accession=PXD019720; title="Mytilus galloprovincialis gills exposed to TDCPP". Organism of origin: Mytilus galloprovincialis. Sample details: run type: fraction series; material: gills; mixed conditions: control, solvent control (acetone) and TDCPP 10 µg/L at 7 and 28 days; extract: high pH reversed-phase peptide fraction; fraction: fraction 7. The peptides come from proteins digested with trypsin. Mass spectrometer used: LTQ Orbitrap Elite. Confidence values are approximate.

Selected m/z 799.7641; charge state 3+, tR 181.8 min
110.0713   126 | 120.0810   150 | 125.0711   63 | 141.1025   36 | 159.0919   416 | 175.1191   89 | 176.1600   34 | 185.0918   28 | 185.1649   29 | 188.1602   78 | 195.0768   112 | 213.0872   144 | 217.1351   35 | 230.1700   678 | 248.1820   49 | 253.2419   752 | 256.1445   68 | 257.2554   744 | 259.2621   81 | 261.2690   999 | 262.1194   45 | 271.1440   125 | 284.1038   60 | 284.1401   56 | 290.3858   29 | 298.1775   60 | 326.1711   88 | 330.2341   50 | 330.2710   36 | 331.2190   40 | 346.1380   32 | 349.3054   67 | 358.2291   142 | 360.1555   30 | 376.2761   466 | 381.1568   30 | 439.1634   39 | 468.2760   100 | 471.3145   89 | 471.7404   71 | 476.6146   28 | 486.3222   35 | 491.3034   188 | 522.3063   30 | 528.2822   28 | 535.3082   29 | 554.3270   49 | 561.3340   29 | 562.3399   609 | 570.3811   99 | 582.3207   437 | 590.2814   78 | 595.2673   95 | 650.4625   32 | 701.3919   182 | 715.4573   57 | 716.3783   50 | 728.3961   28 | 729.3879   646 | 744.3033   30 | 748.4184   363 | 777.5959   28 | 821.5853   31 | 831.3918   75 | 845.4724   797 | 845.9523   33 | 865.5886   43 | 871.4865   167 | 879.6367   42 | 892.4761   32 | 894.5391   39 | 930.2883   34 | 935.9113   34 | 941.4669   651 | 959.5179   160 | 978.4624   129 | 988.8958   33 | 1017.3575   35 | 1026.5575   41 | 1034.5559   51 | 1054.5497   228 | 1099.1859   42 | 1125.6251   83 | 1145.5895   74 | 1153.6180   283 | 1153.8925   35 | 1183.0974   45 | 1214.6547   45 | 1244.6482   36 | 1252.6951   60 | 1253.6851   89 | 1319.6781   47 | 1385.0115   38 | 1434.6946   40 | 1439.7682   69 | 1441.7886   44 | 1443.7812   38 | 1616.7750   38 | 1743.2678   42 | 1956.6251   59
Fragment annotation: y1 +K(tmt) = 376.2761, y2 +D = 491.3034, y3 +A = 562.3399, y4 +W = 748.4184, y5 +P = 845.4724, y6 +N = 959.5179, y7 +W = 1145.5895, b1 +(tmt)-T = 331.2190, b2 +H = 468.2760, b3 +N = 582.3207, b4 +F = 729.3879, b6 +PD = 941.4669, b7 +I = 1054.5497, b8 +V = 1153.6180, b9 +V = 1252.6951, a3 = 554.3270, a4 = 701.3919, a7 = 1026.5575, a8 = 1125.6251, int PD-CO = 185.0918, int PD = 213.0872, int PW-CO = 256.1445, int NF = 262.1194, int PW = 284.1401, int PDI = 326.1711, int FPD = 360.1555, immonium H = 110.0713, immonium F = 120.0810, immonium W = 159.0919, tag ion = 230.1700
Putative peptide: (tmt)-THNFPDIVVWNPWADK(tmt) (99%)
Modifications: a TMT 6/10/11-plex tag on the N-terminus and a TMT 6/10/11-plex tag on K16
Chemical formula: C108[13C]8H167N25[15N]2O28
Intensity explained: 54%
Cleavages seen: 14 of 15
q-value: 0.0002
Neutral mass: 2396.270 Da
Order taken from the database: P5-D6
Likely interfering peptide: (tmt)-QIVWDYIEK(tmt)NDLVEFPRPC(cam)YR, 4+, precursor 800.43. Ions: y1 = 175.1191, b2 = 471.3145, b3 = 570.3811, y4 = 595.2673, b5 = 871.4865, b6 = 1034.5559